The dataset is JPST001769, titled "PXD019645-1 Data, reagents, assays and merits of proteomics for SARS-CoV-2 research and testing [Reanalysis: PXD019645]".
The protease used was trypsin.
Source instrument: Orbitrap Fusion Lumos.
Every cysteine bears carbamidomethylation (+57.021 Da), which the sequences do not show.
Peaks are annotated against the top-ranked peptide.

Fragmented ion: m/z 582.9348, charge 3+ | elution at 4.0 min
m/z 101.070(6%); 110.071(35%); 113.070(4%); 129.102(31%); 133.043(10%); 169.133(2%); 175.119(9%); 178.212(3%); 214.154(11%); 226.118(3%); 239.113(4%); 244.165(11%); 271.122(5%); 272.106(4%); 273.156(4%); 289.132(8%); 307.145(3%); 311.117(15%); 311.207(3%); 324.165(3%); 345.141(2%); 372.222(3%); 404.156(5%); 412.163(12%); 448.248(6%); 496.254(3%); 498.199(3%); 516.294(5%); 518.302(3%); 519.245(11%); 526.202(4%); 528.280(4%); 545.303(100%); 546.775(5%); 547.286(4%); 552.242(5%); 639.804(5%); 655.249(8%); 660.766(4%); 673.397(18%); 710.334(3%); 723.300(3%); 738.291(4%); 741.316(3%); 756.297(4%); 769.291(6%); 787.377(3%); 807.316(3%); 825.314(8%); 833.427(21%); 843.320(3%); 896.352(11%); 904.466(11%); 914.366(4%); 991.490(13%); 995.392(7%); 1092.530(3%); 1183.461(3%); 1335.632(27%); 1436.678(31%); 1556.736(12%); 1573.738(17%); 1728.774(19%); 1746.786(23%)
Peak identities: 175.119 y1 +R, 448.248 y4 +SSV, 545.303 y5 +P, 273.156 y5^2, 673.397 y6 +K, 833.427 y7 +C, 904.466 y8 +A, 991.490 y9 +S, 496.254 y9^2, 546.775 y10^2 +T, 639.804 y12^2 +GE, 1335.632 y13 +G, 1436.678 y14 +T, 1573.738 y15 +H, 787.377 y15^2, 311.117 b2 +[Acetyl]-MH, 412.163 b3 +T, 526.202 b5 +GG, 655.249 b6 +E, 756.297 b7 +T, 843.320 b8 +S, 914.366 b9 +A, 528.280 y5-NH3, 710.334 y14-NH3^2, 738.291 b7-H2O, 825.314 b8-H2O, 896.352 b9-H2O, 1746.786 prec, 239.113 internal HT, 289.132 internal CK, 345.141 internal TGGE, 110.071 H immonium, 133.043 C(cam) immonium
Candidate: [Acetyl]-MHTGGETSACKPSSVR
Confidence: high
Other contenders: none close
Molecular formula: C69H115N23O26S2 | Share of listed intensity explained: 70% | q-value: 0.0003 | Order taken from the database: S13-V15